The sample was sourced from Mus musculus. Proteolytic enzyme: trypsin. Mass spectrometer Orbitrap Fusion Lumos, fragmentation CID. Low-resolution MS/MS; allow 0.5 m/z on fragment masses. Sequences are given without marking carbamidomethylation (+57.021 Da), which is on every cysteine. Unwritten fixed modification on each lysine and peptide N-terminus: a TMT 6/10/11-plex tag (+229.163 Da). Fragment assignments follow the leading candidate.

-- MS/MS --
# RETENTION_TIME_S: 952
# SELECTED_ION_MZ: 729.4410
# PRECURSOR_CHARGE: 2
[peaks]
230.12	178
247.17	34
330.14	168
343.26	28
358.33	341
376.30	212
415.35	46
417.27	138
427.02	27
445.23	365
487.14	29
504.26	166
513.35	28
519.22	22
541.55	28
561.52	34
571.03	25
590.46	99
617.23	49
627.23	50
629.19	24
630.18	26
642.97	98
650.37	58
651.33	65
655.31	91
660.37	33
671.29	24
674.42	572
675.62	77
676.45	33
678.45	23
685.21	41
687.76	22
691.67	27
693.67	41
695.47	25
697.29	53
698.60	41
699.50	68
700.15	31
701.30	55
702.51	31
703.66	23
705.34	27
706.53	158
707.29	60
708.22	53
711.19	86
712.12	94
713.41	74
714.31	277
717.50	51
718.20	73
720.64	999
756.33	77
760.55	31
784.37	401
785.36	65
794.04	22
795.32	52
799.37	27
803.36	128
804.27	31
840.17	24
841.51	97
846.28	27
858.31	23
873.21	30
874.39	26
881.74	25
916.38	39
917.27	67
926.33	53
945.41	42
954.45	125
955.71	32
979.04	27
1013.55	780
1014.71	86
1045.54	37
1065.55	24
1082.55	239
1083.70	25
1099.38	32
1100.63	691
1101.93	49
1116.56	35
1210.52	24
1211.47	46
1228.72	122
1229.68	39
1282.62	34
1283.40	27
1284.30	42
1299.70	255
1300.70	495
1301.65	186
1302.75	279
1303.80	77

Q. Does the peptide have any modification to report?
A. No reportable modification.

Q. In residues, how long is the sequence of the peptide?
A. 9 residues in total.

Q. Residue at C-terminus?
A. Lysine, K.

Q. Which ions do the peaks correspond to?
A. 376.30 = y1 | 504.26 = y2 | 674.42 = y4 | 803.36 = y5 | 1013.55 = y7 | 1100.63 = y8 | 358.33 = b1 | 445.23 = b2 | 655.31 = b4 | 784.37 = b5 | 841.51 = b6 | 954.45 = b7 | 1082.55 = b8 | 1065.55 = b8-NH3 | 330.14 = a1 | 417.27 = a2 | 720.64 = precursor-H2O++ | 675.62 = y4 isotope | 804.27 = y5 isotope | 1014.71 = y7 isotope | 1083.70 = b8 isotope

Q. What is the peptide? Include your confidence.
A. QSPLEGLQK (99%)

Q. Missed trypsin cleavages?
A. Missed sites: 0.

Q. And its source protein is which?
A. Cell death regulator Aven (Aven, Q9D9K3), residues 242 to 250.

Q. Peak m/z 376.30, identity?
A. At m/z 376.30: y1, corresponding to the last residue (K), charge 1+.